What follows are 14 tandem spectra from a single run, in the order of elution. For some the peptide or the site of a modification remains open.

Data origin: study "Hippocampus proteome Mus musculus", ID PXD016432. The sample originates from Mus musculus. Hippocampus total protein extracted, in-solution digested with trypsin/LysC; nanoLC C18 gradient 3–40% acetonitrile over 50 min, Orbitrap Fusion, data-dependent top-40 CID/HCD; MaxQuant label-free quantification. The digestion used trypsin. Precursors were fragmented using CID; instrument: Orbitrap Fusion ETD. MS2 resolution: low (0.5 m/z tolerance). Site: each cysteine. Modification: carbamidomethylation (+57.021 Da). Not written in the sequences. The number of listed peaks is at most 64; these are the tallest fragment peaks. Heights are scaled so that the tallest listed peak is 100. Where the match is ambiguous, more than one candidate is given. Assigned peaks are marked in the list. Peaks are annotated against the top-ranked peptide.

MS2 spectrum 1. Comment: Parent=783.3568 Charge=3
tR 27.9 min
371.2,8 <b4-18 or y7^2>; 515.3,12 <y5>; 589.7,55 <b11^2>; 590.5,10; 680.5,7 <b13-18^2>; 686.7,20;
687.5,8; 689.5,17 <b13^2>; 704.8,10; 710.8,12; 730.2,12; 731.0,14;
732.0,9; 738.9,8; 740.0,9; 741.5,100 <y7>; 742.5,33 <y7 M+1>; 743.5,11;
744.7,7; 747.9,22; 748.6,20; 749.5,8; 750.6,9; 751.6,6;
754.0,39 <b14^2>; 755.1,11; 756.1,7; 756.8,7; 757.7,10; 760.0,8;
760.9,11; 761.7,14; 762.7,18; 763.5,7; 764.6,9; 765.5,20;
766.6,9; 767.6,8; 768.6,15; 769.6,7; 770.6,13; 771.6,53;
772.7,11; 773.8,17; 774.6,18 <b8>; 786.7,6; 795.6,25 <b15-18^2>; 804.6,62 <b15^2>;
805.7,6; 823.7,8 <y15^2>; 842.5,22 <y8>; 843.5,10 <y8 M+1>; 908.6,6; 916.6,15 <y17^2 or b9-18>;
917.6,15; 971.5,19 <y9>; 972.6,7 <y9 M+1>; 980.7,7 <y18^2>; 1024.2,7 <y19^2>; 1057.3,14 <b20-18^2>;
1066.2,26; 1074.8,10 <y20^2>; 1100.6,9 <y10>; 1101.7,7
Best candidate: LSTSQDAACKDAEETPEPAEAK
Match confidence: 99%
Competing matches: none
Mods: only the fixed ones | Molecular formula: C95H154N26O41S | Mass error: +0.0 ppm | Source protein: Serine/threonine-protein phosphatase 6 regulatory subunit 3 (Ppp6r3, Q922D4)

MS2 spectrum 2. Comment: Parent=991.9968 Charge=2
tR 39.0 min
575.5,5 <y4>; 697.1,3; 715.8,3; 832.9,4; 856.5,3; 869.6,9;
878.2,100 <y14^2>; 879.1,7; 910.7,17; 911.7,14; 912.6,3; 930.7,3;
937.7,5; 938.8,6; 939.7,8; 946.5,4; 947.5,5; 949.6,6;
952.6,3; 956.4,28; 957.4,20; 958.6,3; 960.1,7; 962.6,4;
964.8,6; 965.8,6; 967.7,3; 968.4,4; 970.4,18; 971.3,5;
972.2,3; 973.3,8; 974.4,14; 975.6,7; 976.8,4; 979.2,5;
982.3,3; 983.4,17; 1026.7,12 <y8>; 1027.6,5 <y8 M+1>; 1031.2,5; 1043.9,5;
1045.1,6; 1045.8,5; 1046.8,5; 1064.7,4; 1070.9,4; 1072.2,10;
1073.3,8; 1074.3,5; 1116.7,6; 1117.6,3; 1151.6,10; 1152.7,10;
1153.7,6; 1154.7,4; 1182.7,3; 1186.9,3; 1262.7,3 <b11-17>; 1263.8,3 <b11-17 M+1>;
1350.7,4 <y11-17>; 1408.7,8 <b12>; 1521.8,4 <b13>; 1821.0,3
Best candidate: LDCQVQGRPQPEITWR
Match confidence: 90%
Competing matches: none
Mods: only the fixed ones | Molecular formula: C85H135N27O26S | Mass error: -0.1 ppm

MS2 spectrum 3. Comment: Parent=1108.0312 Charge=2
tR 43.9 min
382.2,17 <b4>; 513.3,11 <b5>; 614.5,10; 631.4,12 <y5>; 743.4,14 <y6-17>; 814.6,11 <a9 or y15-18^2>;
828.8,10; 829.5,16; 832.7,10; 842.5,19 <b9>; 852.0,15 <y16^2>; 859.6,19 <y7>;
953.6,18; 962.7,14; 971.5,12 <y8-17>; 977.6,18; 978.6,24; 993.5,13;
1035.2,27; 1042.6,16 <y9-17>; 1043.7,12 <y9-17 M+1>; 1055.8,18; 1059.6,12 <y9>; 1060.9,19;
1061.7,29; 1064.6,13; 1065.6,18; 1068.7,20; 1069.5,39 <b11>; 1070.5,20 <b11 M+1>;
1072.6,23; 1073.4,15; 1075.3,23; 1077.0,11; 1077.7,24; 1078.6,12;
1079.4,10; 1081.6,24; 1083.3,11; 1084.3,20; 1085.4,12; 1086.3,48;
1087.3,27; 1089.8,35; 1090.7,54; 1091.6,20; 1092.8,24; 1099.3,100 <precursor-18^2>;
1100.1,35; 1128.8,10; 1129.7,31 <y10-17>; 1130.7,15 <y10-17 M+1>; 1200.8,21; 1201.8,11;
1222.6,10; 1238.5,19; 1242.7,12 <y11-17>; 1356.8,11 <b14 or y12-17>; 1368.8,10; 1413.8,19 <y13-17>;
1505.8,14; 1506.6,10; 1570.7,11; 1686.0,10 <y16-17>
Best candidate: (-17.03)-QQAAMGSQGNLSAEVEQATRR
Match confidence: 90%
Competing matches: none
Mods: cyclisation to pyroglutamate on the N-terminus | Molecular formula: C88H147N31O34S | Mass error: +1.4 ppm | Source protein: V-type proton ATPase subunit G 2 (Atp6v1g2, Q9WTT4)

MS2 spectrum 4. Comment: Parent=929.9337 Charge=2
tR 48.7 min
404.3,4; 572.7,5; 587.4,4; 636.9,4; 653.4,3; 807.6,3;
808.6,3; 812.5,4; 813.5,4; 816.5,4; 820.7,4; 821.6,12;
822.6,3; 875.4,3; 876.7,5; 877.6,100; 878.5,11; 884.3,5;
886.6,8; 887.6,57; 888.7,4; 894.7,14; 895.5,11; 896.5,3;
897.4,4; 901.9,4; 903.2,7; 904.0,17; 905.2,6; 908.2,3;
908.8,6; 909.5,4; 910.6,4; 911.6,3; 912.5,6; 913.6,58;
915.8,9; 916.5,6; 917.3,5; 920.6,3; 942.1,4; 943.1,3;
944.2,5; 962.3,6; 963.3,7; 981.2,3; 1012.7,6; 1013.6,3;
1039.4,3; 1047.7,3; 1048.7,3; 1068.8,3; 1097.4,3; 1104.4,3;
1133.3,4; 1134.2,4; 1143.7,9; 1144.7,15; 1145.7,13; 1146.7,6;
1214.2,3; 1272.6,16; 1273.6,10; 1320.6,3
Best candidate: not identified

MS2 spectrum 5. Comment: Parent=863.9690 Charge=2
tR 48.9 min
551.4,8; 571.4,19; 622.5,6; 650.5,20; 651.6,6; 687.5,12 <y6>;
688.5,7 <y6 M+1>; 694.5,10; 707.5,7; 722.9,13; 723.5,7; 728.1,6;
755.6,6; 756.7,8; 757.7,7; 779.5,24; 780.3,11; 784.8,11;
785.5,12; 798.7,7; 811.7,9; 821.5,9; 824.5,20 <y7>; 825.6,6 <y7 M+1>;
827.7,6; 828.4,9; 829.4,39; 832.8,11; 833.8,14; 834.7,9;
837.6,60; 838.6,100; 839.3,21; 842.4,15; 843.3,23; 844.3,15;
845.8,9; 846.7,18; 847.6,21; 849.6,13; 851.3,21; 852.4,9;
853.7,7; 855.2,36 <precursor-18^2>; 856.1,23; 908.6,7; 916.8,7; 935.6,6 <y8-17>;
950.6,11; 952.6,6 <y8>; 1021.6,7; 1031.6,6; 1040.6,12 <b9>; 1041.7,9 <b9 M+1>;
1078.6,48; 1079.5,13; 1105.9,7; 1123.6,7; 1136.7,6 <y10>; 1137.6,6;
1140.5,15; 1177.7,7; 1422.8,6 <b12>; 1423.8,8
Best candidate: LTTFQALQHPWVTGK
Match confidence: 90%
Competing matches: none
Mods: none | Molecular formula: C81H123N21O21 | Mass error: +1.9 ppm | Source protein: Calcium/calmodulin-dependent protein kinase type IV (Camk4, P08414)

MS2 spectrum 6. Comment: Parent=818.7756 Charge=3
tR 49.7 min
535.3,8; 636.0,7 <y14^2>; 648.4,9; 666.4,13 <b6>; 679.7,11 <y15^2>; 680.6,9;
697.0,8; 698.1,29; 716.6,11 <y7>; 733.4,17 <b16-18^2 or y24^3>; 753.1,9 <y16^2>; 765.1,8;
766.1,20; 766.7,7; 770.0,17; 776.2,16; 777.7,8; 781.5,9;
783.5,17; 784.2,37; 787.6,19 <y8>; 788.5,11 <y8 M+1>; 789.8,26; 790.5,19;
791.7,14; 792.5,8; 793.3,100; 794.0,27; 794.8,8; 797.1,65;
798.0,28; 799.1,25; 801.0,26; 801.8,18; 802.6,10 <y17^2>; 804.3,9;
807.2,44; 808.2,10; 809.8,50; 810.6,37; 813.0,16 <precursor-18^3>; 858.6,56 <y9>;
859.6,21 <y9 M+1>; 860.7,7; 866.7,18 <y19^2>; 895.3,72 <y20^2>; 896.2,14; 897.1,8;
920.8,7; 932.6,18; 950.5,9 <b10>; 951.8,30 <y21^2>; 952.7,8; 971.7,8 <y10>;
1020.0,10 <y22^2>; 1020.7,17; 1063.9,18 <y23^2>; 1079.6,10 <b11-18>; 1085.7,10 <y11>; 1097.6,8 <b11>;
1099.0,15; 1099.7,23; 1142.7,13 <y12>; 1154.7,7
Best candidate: EQASHLGGAVFSGAGNIAAATGLVKK
Match confidence: 99%
Competing matches: none
Mods: none | Molecular formula: C107H176N32O34 | Mass error: +0.9 ppm | Source protein: Beta-synuclein (Sncb, Q91ZZ3)

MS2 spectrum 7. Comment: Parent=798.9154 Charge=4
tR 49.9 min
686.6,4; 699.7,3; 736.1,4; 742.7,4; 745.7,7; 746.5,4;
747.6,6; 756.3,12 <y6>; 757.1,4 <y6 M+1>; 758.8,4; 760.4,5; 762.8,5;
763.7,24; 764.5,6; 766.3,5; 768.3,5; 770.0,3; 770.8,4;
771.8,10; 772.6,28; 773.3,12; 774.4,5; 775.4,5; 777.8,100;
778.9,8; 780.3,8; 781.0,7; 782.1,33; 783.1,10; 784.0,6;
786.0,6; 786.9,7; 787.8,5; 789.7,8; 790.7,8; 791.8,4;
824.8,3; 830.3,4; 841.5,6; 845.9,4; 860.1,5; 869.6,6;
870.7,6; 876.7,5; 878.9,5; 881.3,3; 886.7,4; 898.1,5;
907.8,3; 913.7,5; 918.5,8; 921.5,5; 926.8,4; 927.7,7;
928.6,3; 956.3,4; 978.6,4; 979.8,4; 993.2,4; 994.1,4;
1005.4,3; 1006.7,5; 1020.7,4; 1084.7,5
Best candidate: NVLLHQAGEIWHISASPADKGVLATCYNK
Match confidence: 99%
Competing matches: none
Mods: only the fixed ones | Molecular formula: C142H222N40O42S | Mass error: +4.3 ppm | Source protein: EARP and GARP complex-interacting protein 1 (Eipr1, Q8K0G5)

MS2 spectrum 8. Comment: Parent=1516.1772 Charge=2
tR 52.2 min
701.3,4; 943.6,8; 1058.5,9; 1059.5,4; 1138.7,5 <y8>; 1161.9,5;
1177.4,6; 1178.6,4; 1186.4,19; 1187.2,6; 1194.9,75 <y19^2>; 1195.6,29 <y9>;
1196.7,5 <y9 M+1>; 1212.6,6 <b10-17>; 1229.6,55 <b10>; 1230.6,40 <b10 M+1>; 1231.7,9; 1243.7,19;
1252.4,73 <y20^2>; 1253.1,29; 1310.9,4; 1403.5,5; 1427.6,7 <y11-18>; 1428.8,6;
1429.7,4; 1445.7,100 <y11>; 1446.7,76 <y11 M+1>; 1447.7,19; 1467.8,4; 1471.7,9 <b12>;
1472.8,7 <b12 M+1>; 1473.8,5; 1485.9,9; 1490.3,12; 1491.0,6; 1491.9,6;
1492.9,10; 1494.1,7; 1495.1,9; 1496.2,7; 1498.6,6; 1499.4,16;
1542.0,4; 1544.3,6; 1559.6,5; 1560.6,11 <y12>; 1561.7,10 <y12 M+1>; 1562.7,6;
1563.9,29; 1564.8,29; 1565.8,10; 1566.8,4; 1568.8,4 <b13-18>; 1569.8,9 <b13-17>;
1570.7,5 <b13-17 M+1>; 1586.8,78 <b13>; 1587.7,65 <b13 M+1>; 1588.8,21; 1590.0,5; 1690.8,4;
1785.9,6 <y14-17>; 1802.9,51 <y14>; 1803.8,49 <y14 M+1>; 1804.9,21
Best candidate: LNWDDRTVNDLEDSYGQQWTYEQR
Match confidence: 90%
Competing matches: none
Mods: none | Molecular formula: C131H187N37O47 | Mass error: +0.6 ppm | Source protein: Sodium/potassium-transporting ATPase subunit alpha-3 (Atp1a3, Q6PIC6)

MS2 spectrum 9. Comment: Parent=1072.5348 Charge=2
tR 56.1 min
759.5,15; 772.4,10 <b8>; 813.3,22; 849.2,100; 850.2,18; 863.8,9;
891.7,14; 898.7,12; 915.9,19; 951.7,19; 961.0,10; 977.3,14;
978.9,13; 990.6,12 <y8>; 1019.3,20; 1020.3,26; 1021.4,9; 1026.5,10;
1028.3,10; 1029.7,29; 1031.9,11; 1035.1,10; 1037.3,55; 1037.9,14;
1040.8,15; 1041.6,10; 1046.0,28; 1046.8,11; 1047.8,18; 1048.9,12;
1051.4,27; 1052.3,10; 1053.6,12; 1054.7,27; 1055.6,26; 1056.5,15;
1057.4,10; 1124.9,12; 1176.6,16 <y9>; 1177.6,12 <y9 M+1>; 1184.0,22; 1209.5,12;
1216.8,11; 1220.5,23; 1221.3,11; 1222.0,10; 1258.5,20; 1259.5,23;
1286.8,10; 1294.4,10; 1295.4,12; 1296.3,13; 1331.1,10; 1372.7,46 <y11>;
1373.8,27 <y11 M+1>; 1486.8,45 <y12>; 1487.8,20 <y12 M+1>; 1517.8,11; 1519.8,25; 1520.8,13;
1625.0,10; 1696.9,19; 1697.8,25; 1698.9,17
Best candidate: TSQGNAVNPVWEEEPIVFK
Match confidence: 35%
Competing matches: other, probability 65%

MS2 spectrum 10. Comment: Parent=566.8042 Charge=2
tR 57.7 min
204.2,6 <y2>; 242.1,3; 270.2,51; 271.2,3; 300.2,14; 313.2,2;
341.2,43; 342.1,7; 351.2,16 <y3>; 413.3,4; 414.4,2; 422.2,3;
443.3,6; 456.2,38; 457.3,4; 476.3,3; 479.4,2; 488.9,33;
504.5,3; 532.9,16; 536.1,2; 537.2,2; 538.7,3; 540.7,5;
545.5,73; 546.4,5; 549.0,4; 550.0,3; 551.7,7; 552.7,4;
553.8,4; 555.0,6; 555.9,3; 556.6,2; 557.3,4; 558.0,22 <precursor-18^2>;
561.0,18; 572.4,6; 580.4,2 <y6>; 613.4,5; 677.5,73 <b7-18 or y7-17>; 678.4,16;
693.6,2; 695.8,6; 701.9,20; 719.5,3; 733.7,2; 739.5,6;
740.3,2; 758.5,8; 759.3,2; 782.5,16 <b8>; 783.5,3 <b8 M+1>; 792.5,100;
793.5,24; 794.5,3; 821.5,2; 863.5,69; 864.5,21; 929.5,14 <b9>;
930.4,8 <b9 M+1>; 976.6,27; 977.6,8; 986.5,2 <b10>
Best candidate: LEPVNAASFGK
Match confidence: 35%
Competing matches: other, probability 65%

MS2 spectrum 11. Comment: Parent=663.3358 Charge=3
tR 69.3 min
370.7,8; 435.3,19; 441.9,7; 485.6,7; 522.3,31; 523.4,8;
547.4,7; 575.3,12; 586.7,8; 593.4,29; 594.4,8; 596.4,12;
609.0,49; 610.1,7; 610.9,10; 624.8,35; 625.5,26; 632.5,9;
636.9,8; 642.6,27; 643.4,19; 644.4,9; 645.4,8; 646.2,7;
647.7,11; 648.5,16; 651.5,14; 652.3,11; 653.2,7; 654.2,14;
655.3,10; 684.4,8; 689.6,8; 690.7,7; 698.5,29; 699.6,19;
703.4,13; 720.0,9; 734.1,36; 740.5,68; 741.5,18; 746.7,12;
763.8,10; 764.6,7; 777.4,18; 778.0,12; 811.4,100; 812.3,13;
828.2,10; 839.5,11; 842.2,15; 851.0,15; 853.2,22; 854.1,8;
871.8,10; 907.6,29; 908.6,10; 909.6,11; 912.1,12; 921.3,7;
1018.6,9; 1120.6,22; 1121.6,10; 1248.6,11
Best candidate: none found

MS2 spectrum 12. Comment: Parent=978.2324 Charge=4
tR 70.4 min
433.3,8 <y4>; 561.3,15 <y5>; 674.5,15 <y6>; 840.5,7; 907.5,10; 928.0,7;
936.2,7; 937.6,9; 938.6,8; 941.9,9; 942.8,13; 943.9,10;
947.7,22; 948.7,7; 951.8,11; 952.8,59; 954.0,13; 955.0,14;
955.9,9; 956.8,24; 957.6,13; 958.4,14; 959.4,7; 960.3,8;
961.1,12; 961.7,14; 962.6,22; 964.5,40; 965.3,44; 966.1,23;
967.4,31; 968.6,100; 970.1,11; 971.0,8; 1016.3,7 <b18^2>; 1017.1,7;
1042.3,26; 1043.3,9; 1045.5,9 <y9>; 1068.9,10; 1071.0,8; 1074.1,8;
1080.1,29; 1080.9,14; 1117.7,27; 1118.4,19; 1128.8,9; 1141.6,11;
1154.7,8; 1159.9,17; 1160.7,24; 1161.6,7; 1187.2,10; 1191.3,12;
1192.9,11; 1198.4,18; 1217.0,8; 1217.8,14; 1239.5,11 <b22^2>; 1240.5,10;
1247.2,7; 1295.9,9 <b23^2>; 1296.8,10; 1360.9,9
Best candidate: KIELAVFHDAPIGYDDFVANCTIQFEELLQNGSR
Match confidence: 90%
Competing matches: none
Mods: only the fixed ones | Molecular formula: C175H265N45O55S | Mass error: -1.0 ppm | Source protein: Protein kinase C epsilon type (Prkce, P16054)

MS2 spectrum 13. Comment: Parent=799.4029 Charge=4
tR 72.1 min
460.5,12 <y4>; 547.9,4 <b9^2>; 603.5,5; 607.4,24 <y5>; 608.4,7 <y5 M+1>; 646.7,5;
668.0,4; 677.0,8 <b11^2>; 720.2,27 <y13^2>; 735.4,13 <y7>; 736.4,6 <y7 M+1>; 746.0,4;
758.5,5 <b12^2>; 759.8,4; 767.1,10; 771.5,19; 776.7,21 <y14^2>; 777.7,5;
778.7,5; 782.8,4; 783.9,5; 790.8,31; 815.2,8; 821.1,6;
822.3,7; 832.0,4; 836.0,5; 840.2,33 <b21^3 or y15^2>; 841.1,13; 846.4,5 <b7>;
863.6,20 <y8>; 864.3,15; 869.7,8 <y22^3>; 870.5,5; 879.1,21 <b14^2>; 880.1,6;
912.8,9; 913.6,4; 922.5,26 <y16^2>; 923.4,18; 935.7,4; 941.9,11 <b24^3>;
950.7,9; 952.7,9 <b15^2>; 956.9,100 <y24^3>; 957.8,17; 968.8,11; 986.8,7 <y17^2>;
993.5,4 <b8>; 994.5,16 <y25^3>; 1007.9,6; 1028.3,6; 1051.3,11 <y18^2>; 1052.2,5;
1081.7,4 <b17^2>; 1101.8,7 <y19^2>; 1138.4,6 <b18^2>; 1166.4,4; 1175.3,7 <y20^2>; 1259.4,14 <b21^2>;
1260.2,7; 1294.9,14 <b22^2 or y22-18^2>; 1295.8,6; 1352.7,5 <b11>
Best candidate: (+42.01)-ATITCTRFTEEYQLFEELGKGAFSVVR
Match confidence: 99%
Competing matches: none
Mods: acetylation on the N-terminus | Molecular formula: C143H220N36O45S | Mass error: +2.2 ppm | Source protein: Calcium/calmodulin-dependent protein kinase type II subunit alpha (Camk2a, P11798)

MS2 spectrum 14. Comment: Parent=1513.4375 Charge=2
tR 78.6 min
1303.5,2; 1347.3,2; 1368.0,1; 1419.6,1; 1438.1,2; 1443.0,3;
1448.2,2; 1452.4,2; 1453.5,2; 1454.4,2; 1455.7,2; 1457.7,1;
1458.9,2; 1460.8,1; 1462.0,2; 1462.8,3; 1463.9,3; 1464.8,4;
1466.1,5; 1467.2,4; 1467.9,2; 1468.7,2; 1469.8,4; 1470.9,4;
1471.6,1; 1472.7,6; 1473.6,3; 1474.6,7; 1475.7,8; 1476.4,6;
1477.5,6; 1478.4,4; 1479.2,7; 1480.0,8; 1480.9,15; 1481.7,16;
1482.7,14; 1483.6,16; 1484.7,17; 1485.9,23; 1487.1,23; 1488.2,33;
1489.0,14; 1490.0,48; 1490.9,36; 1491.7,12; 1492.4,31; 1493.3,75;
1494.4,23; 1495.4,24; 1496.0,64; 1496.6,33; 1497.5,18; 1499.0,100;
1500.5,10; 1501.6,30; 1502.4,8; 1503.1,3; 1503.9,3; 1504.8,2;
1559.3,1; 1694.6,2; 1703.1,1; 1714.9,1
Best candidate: not identified